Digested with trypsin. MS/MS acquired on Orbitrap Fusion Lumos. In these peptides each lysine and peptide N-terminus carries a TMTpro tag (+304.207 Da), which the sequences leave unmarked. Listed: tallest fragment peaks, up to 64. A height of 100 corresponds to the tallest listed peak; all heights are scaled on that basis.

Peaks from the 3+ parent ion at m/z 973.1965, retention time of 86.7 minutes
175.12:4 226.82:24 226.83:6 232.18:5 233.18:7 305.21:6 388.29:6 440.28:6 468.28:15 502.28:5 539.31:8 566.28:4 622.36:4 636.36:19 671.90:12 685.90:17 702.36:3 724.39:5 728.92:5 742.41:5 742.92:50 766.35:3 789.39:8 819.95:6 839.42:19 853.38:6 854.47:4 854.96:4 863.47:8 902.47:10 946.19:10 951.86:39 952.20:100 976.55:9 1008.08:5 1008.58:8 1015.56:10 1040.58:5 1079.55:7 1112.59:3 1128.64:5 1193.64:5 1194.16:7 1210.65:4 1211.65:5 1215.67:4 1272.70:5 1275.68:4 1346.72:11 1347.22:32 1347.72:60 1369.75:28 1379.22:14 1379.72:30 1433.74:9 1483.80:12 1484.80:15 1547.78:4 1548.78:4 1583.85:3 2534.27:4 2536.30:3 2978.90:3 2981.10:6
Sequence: YAGQDKVNPGSIILSAEM(+15.99)MLR, 50%; YAGQDKVNPGSIILSAEMM(+15.99)LR, 50%
Measured neutral mass: 2916.568 Da
Marked peaks under the best match: y1 (175.12); tag ion (305.21); a1 (440.28); b1 (468.28); y4-64 (502.28); b2 (539.31); y4 (566.28); b6(2+) (636.36); b7(2+) (685.90); y6-64 (702.36); b4 (724.39); b8(2+) (742.92); y6 (766.35); y7-64 (789.39); b10(2+) (819.95); b5 (839.42); y7 (853.38); b11-18(2+) (854.47); b11-17(2+) (854.96); b11(2+) (863.47); y8-64 (902.47); precursor-64(3+) (951.86); precursor-64(3+) M+1 (952.20); b13(2+) (976.55); y9-64 (1015.56); y9 (1079.55); y10-64 (1128.64); y11-64 (1215.67); y12-64 (1272.70); y13-64 (1369.75); y13 (1433.74); y14 (1547.78); y14 M+1 (1548.78)